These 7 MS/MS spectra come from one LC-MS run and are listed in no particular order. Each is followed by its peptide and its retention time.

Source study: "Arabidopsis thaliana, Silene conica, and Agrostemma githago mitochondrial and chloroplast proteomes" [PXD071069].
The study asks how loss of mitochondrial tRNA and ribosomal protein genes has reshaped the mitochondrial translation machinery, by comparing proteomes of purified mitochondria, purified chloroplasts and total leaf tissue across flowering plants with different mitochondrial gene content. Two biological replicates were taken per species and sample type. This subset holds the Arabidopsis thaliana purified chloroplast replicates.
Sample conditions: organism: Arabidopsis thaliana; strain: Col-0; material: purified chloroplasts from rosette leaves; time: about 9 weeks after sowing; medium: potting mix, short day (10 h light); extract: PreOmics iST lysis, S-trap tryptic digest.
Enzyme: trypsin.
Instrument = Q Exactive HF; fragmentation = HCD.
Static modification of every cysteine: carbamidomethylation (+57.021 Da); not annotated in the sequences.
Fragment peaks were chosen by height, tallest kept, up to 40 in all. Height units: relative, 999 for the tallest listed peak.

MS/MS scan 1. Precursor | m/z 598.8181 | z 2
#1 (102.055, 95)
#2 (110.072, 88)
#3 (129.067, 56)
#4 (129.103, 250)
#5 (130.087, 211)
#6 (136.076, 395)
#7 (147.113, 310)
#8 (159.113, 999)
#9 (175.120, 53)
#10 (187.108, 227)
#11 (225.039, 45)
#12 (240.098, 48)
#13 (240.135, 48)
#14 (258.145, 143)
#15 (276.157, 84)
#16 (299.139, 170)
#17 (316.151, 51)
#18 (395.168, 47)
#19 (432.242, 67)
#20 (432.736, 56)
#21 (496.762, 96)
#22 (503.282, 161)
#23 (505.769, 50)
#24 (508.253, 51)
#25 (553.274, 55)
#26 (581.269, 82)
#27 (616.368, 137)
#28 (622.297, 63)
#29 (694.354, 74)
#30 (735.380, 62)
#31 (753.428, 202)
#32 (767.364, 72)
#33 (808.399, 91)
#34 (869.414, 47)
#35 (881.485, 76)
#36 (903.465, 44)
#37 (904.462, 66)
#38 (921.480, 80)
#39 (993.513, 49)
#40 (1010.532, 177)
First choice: SVEQHLNLEK
Confidence in the match: 0.99
Interpreted peaks:
mz,ion
102.055,E immonium
110.072,H immonium
129.103,y(1)-H2O
130.087,y(1)-NH3
147.113,y(1)
159.113,a(2)
187.108,b(2)
258.145,y(2)-H2O
276.157,y(2)
316.151,b(3)
395.168,EQH internal
432.242,y(7)-H2O++
432.736,y(7)-NH3++
496.762,y(8)-H2O++
503.282,y(4)
505.769,y(8)++
508.253,EQHL internal
553.274,a(5)
581.269,b(5)
616.368,y(5)
694.354,b(6)
753.428,y(6)
808.399,b(7)
881.485,y(7)
903.465,b(8)-H2O
904.462,b(8)-NH3
921.480,b(8)
1010.532,y(8)
RT: 34.0 min

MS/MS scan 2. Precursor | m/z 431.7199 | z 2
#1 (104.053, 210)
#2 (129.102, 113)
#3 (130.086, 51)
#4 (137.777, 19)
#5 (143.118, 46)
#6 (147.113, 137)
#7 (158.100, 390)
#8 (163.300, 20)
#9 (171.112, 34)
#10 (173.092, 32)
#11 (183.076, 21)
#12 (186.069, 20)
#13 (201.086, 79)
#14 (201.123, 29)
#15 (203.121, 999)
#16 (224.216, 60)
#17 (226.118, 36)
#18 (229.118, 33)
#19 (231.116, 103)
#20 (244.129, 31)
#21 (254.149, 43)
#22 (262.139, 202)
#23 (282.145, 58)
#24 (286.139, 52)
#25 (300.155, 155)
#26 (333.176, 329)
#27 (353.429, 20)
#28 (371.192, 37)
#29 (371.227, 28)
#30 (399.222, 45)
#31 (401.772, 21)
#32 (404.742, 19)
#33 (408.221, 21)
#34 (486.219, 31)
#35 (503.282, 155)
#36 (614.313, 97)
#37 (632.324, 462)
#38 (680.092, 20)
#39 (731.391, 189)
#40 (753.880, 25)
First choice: MVEAVADK
Confidence in the match: 0.99
Interpreted peaks:
mz,ion
104.053,M immonium
129.102,y(1)-H2O
130.086,y(1)-NH3
143.118,AV-CO internal
147.113,y(1)
171.112,AV internal
173.092,EA-CO internal
183.076,EA-H2O internal
201.086,EA internal
201.123,VE-CO internal
203.121,a(2)
229.118,VE internal
231.116,b(2)
244.129,y(2)-H2O
262.139,y(2)
282.145,VEA-H2O internal
286.139,VAD internal
300.155,VEA internal
333.176,y(3)
371.192,EAVA internal
399.222,VEAV internal
503.282,y(5)
614.313,y(6)-H2O
632.324,y(6)
731.391,y(7)
RT: 15.3 min

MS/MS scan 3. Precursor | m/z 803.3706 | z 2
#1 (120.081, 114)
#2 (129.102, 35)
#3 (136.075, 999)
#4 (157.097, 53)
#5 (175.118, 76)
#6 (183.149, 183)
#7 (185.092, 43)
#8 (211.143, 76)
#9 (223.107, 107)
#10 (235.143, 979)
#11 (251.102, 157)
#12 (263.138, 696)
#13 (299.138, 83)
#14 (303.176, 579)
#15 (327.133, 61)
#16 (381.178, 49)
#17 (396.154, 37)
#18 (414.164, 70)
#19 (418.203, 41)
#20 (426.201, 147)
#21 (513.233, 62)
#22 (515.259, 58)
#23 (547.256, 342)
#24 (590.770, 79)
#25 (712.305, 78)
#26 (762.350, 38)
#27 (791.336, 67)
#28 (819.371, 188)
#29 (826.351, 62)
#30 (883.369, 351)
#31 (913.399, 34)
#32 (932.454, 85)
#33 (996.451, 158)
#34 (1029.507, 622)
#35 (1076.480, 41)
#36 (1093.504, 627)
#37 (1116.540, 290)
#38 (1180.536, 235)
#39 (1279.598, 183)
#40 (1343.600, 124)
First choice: VYYSPLGNFM(+15.99)DQR
Confidence in the match: 0.99
Interpreted peaks:
mz,ion
120.081,F immonium
136.075,Y immonium
157.097,SP-CO internal
175.118,y(1)
183.149,PL-CO internal
185.092,SP internal
211.143,PL internal
223.107,YS-CO internal
235.143,a(2)
251.102,YS internal
263.138,b(2)
299.138,YY-CO internal
303.176,y(2)
327.133,YY internal
396.154,YYS-H2O internal
414.164,YYS internal
418.203,y(3)
426.201,b(3)
513.233,b(4)
515.259,y(9)-CH4SO++
547.256,y(9)++
590.770,y(10)++
712.305,y(5)
762.350,y(6)-CH4SO
819.371,y(7)-CH4SO
826.351,y(6)
883.369,y(7)
932.454,y(8)-CH4SO
996.451,y(8)
1029.507,y(9)-CH4SO
1076.480,y(9)-NH3
1093.504,y(9)
1116.540,y(10)-CH4SO
1180.536,y(10)
1279.598,y(11)-CH4SO
1343.600,y(11)
RT: 89.8 min

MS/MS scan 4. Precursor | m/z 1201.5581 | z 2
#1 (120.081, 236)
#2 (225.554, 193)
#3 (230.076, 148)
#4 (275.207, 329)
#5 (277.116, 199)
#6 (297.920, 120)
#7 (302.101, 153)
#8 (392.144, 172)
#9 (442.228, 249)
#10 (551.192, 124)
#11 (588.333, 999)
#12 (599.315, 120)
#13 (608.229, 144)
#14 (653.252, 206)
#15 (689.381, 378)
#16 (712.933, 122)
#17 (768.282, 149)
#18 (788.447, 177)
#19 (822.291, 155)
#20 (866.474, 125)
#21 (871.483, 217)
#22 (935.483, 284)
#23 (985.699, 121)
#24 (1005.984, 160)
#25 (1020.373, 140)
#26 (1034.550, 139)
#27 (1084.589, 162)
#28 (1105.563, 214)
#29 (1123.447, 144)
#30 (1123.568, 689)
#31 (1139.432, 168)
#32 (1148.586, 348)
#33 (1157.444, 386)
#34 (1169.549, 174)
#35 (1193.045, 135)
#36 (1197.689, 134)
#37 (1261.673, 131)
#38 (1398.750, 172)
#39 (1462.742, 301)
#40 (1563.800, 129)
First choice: FEDNFDATSNLNVM(+15.99)VTPTDKK
Confidence in the match: 0.99
Interpreted peaks:
mz,ion
120.081,F immonium
230.076,DN internal
275.207,y(2)
277.116,b(2)
392.144,b(3)
442.228,PTDK internal
588.333,y(5)
653.252,b(5)
689.381,y(6)
768.282,b(6)
788.447,y(7)
822.291,b(7)-NH3
871.483,y(8)-CH4SO
935.483,y(8)
1005.984,y(18)++
1034.550,y(9)
1084.589,y(10)-CH4SO
1148.586,y(10)
1193.045,p-NH3++
1261.673,y(11)
1398.750,y(13)-CH4SO
1462.742,y(13)
1563.800,y(14)
RT: 88.8 min

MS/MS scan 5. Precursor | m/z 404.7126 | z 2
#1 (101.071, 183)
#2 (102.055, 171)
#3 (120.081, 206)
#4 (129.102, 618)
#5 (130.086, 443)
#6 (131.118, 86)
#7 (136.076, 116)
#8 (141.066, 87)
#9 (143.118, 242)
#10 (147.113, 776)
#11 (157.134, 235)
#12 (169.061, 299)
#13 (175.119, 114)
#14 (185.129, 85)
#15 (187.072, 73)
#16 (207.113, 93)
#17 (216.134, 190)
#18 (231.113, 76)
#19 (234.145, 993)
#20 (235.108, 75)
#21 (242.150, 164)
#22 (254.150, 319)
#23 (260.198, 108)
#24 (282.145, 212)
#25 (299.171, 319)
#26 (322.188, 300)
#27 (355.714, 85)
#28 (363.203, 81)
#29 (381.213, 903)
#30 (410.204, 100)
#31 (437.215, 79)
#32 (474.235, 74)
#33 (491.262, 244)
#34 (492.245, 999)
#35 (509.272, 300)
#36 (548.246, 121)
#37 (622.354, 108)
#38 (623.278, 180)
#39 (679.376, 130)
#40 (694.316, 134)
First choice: EGLQFSK
Confidence in the match: 0.99
Interpreted peaks:
mz,ion
101.071,Q immonium
102.055,a(1)
120.081,F immonium
129.102,y(1)-H2O
130.086,y(1)-NH3
147.113,y(1)
169.061,b(2)-H2O
187.072,b(2)
207.113,FS-CO internal
216.134,y(2)-H2O
234.145,y(2)
235.108,FS internal
242.150,LQ internal
282.145,b(3)-H2O
299.171,GLQ internal
363.203,y(3)-H2O
381.213,y(3)
410.204,b(4)-H2O
491.262,y(4)-H2O
492.245,y(4)-NH3
509.272,y(4)
622.354,y(5)
679.376,y(6)
RT: 32.1 min

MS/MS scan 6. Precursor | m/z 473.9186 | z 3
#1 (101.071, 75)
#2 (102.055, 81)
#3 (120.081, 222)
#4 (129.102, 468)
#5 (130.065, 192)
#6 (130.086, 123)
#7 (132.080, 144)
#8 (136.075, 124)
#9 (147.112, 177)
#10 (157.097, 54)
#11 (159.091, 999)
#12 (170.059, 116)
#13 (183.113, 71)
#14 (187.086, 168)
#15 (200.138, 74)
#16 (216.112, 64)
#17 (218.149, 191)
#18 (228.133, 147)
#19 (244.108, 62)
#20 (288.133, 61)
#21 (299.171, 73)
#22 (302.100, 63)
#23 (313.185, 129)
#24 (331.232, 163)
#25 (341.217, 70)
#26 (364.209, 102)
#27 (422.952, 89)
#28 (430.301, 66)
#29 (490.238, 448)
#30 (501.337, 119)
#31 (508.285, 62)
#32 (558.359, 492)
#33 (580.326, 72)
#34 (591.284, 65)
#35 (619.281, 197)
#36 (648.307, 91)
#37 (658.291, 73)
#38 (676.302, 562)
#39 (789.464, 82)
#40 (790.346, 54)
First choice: RAFDEGWGAVIAK
Confidence in the match: 0.99
Interpreted peaks:
mz,ion
102.055,E immonium
120.081,F immonium
129.102,y(1)-H2O
130.086,y(1)-NH3
147.112,y(1)
159.091,W immonium
200.138,y(2)-H2O
216.112,GW-CO internal
218.149,y(2)
228.133,GAV internal
244.108,GW internal
302.100,DEG internal
331.232,y(3)
341.217,GAVI internal
364.209,y(7)-NH3++
430.301,y(4)
490.238,b(4)
501.337,y(5)
558.359,y(6)
591.284,a(5)
619.281,b(5)
648.307,a(6)
658.291,b(6)-H2O
676.302,b(6)
RT: 91.3 min

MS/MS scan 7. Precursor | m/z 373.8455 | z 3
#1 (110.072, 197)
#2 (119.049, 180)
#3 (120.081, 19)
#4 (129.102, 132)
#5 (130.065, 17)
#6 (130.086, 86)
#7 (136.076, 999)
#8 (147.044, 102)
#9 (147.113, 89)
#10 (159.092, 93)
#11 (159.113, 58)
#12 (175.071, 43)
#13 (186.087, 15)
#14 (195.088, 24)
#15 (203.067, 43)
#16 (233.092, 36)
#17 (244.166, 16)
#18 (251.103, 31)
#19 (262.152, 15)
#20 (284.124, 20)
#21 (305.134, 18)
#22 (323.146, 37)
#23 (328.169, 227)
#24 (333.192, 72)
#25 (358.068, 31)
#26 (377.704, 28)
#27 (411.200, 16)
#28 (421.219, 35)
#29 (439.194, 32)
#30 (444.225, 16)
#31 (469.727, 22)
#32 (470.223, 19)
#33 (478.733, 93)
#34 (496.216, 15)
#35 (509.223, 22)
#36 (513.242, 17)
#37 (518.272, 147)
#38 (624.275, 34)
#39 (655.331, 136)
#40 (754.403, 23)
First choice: YDSVHGQWK
Confidence in the match: 0.99
Interpreted peaks:
mz,ion
110.072,H immonium
129.102,y(1)-H2O
130.086,y(1)-NH3
136.076,Y immonium
147.113,y(1)
159.092,W immonium
175.071,DS-CO internal
186.087,GQ internal
195.088,HG internal
203.067,DS internal
251.103,a(2)
323.146,HGQ internal
328.169,y(5)++
333.192,y(2)
377.704,y(6)++
421.219,y(7)++
439.194,DSVH internal
444.225,y(3)-NH3
469.727,y(8)-H2O++
470.223,y(8)-NH3++
478.733,y(8)++
509.223,HGQW internal
518.272,y(4)
655.331,y(5)
754.403,y(6)
RT: 22.6 min